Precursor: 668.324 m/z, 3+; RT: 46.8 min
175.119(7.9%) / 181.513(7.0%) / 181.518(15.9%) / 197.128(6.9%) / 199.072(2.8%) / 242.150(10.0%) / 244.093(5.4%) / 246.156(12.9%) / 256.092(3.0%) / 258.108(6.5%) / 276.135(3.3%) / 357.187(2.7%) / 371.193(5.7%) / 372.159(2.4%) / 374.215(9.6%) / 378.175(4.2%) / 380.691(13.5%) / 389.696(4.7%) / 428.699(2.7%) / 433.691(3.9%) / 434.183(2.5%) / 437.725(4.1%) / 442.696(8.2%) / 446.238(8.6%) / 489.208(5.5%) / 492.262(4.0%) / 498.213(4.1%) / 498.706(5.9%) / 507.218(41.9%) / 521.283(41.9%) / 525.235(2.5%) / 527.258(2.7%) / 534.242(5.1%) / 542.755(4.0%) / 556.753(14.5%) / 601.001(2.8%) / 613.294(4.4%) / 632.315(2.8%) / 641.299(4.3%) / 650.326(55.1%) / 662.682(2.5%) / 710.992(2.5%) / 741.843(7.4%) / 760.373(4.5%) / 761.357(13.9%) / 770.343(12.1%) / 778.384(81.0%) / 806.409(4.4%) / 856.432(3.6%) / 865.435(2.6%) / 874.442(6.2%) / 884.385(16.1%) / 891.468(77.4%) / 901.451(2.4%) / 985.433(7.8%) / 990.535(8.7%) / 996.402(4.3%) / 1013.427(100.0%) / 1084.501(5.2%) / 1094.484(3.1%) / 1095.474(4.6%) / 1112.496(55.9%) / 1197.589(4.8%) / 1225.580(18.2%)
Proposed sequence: [Acetyl]-SSGPRNENEVLQEFQAR (99%)
Modifications: acetylation on the N-terminus
Chemical formula: C83H131N27O31
Theoretical neutral mass: 2001.9504 Da
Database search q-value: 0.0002
From protein: Prefoldin subunit 2 (CHLRE_07g342250v5, A0A2K3DKL0)
Protein positions: 2-18
Species: Chlamydomonas reinhardtii
Measured neutral mass: 2001.950 Da
Order not shown by the fragments: S1-G3, P4-R5
Marked peaks: y(1) 175.119, b(2)-H2O 199.072, int. LQ 242.150, int. NE 244.093, y(2) 246.156, b(3)-H2O 256.092, int. QE 258.108, int. FQ 276.135, y(3)-NH3 357.187, int. LQE 371.193, y(3) 374.215, y(6)-H2O(2+) 380.691, y(6)(2+) 389.696, b(8)-H2O(2+) 433.691, b(8)-NH3(2+) 434.183, y(7)-NH3(2+) 437.725, b(8)(2+) 442.696, y(7)(2+) 446.238, b(9)-H2O(2+) 498.213, b(9)-NH3(2+) 498.706, b(9)(2+) 507.218, y(4) 521.283, b(5) 527.258, b(10)(2+) 556.753, b(11)(2+) 613.294, y(5)-H2O 632.315, b(6) 641.299, y(5) 650.326, b(13)(2+) 741.843, y(6)-H2O 760.373, y(6)-NH3 761.357, b(7) 770.343, y(6) 778.384, y(14)-H2O(2+) 856.432, y(14)(2+) 865.435, y(7)-NH3 874.442, b(8) 884.385, y(7) 891.468, a(9) 985.433, y(8) 990.535, b(9)-NH3 996.402, b(9) 1013.427, a(10) 1084.501, b(10)-H2O 1094.484, b(10)-NH3 1095.474, b(10) 1112.496, a(11) 1197.589, b(11) 1225.580

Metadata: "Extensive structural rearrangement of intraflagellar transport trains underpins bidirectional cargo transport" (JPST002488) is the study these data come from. The sample derives from Chlamydomonas reinhardtii. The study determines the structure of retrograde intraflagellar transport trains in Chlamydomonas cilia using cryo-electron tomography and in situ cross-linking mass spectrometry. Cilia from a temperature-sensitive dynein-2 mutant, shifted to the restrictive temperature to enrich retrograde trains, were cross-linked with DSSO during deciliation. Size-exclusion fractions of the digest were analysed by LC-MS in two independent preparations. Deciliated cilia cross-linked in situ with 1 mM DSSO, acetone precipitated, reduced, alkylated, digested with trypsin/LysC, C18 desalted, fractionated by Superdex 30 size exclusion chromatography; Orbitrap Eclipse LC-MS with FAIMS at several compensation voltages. Sample conditions: strain: CC-4422 (dhc1b-3, mt+); genotype: dhc1b-3 temperature-sensitive dynein-2 heavy chain mutant; material: cilia; treatment: 34 °C for 10 hours, in situ DSSO cross-linking; medium: Tris-acetate-phosphate (TAP); extract: DSSO cross-linked peptides, size exclusion chromatography fraction; fraction: SEC C4. The sample was digested using trypsin. The mass spectrometer used for acquisition was Orbitrap Eclipse.